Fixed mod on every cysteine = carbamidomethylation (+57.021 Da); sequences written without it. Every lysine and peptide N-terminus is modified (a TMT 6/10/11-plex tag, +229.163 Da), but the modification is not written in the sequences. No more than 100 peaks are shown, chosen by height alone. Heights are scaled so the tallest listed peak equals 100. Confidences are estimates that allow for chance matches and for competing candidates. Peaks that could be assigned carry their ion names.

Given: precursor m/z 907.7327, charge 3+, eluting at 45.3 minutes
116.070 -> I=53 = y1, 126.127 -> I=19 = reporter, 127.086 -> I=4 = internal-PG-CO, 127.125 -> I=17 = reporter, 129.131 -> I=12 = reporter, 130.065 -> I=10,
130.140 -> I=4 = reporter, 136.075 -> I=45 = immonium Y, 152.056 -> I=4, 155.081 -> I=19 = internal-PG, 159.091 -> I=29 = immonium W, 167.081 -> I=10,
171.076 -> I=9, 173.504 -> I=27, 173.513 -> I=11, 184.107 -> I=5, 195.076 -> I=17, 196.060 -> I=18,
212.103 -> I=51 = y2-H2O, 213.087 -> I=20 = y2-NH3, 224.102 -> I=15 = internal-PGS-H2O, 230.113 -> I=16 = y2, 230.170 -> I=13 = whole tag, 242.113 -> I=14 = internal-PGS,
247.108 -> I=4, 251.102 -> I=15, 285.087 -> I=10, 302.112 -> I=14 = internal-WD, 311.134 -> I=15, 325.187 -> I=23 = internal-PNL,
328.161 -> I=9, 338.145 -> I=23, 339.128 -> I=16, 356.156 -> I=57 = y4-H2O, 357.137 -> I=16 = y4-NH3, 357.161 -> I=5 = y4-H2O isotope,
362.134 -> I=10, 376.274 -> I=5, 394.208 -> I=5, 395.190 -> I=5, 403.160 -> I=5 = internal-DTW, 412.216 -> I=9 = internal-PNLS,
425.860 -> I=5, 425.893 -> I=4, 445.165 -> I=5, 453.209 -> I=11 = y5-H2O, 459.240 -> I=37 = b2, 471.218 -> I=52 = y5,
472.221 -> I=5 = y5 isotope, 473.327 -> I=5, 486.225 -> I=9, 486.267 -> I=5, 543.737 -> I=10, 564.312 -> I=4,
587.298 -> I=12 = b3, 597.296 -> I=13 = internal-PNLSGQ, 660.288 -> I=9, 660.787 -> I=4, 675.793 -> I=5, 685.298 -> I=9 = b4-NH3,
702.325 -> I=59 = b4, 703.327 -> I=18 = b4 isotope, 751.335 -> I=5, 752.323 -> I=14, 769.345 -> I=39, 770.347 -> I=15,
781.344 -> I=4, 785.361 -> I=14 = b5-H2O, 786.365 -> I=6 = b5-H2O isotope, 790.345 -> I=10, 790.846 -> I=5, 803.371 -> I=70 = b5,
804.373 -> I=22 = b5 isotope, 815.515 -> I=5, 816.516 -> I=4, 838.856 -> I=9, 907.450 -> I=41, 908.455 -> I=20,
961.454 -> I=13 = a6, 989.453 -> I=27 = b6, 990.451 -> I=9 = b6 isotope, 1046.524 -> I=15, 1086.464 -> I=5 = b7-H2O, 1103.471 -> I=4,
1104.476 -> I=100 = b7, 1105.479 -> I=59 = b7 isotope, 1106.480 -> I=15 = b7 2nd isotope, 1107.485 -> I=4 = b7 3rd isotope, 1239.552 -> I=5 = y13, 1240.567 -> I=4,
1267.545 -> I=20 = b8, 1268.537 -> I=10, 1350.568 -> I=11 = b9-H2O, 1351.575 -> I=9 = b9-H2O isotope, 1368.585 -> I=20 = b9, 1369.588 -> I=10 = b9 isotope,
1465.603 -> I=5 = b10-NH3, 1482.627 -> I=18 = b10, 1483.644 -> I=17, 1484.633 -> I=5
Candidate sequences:
- NDQDTWDYTNPNLSGQGDPGSNP (prob. 0.99)
Modified residues: only the fixed ones
Formula: C111[13C]4H166N31[15N]O45
Explained intensity: 68%
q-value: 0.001
Taxon: Homo sapiens
Measured neutral mass: 2720.176 Da
Cleavage: one end was not made by the enzyme
Residues the ladder does not order: N1-D2, P11-D18, P19-S21

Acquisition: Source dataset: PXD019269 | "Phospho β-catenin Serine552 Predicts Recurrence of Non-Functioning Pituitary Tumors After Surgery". The sample was sourced from Homo sapiens. The sample: material: pituitary tumour tissue; clinical group: non-functioning pituitary tumour; extract: TiO2 phosphopeptide enrichment; tmt channels: non-invasive/non-recurrent (126), invasive (127, 129), recurrent (130); fraction: bRPLC fraction 5. Digestion: trypsin. Spectra were recorded on LTQ Orbitrap using HCD fragmentation.